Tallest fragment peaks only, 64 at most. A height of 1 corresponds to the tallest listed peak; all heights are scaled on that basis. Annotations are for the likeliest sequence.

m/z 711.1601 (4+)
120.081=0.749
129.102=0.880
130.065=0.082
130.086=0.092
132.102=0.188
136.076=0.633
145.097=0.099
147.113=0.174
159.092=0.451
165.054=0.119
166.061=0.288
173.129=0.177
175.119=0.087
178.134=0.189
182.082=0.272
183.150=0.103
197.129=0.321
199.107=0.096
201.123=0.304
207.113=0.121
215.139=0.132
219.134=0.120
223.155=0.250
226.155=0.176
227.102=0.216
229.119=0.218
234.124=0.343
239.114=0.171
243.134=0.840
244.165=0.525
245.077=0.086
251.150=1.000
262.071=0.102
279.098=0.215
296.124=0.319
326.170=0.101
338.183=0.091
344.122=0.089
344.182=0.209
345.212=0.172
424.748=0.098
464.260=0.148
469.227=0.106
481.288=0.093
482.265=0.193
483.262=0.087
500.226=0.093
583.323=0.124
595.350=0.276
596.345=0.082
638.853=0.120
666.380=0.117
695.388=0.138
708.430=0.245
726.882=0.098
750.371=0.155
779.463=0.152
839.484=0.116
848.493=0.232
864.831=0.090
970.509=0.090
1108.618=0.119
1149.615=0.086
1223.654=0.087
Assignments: y1 +K (147.11), y2 +P (244.17), y3 +T (345.21), y4 +H (482.27), y5 +I (595.35), y6 +L (708.43), y7 +M (839.48), y8 +M (970.51), b2 +LH (251.15), b3 +S (338.18), b4^2 +F (243.13), b6 +QH (750.37), b10^2 (638.85), b11^2 +L (695.39), y1-H2O (129.10), y1-NH3 (130.09), y2-H2O (226.16), y4-H2O (464.26), b4-H2O^2 (234.12), a2 (223.16), TP internal (199.11), HT internal (239.11), HSFQ internal (500.23), F immonium (120.08), W immonium (159.09)
Suggested sequence: LHSFQHWLVKLIIKQMMLIHTPK [99%]
PTMs: none | Theoretical neutral mass: 2840.6074 Da | Mass error: +1.4 ppm | Share of listed intensity explained: 54% | Cleavages seen: 14 of 22 | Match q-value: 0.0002 | Neutral mass: 2840.611 Da | Order not fixed by the main ion series: L1-H2, Q5-H6, W7-K10, I12-Q15

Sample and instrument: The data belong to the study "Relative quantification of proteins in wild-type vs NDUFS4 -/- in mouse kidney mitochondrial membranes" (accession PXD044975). Species sampled: Mus musculus. Conditions of this sample: material: kidney mitochondrial membranes; genotype: Ndufs4 knockout (-/-); health: Leigh syndrome model; time: age 4-5 weeks. Peptides were generated by digestion with trypsin. Instrument: Q Exactive HF (fragmentation by HCD).